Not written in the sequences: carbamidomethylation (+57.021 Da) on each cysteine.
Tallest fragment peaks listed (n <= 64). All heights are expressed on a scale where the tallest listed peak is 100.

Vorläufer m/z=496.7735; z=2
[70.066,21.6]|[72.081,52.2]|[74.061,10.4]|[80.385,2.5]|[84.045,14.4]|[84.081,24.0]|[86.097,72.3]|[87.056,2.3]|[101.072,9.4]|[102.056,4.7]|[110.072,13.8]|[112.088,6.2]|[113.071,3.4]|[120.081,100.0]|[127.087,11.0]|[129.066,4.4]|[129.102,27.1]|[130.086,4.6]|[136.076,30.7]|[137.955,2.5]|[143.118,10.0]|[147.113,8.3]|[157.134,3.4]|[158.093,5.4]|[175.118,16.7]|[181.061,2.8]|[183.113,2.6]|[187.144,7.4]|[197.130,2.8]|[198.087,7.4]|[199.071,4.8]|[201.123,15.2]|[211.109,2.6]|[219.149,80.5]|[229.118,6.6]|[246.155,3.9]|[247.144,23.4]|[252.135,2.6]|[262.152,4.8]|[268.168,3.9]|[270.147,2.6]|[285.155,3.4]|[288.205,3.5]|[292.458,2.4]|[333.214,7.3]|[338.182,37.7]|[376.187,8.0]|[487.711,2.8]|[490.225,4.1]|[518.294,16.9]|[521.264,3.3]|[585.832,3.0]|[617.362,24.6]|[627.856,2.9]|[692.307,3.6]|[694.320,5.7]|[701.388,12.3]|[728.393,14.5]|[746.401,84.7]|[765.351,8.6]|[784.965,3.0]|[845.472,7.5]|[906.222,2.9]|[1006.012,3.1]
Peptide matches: {"FVEVGQSVK": 0.99}
Modified residues: none
Chemical formula: C45H73N11O14
Mass error: -1.4 ppm
Share of listed intensity explained: 60%
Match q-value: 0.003
Protein: Biotin carboxyl carrier protein of acetyl-CoA carboxylase (accB, P37799)
Residues: 102-110
Organism: Pseudomonas aeruginosa
Observed mass: 991.532 Da
Cleavage: one end was not made by the enzyme
Fragment assignments:
72.081 imm V
84.045 imm E-H2O
84.081 imm K-NH3
101.072 imm Q
102.056 imm E
120.081 imm F
129.102 y1-H2O
130.086 y1-NH3
147.113 y1
201.123 int VE-CO
211.109 int VE-H2O
219.149 a2
229.118 int VE
247.144 b2
285.155 int VGQ
333.214 y3
376.187 b3
518.294 y5
617.362 y6
728.393 y7-H2O
746.401 y7
845.472 y8

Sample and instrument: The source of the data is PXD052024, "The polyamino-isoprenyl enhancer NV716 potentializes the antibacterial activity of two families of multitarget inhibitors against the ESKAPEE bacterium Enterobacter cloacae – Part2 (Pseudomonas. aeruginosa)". Sample: Pseudomonas aeruginosa BWHPSA046. Conditions of this sample: strain: PAO1; material: total cell lysate; extract: streptavidin enrichment of desthiobiotin-clicked proteins. The peptides result from digestion with trypsin. Data were collected on Q Exactive Plus. The software merged each recognised isotope cluster into one peak at charge 1.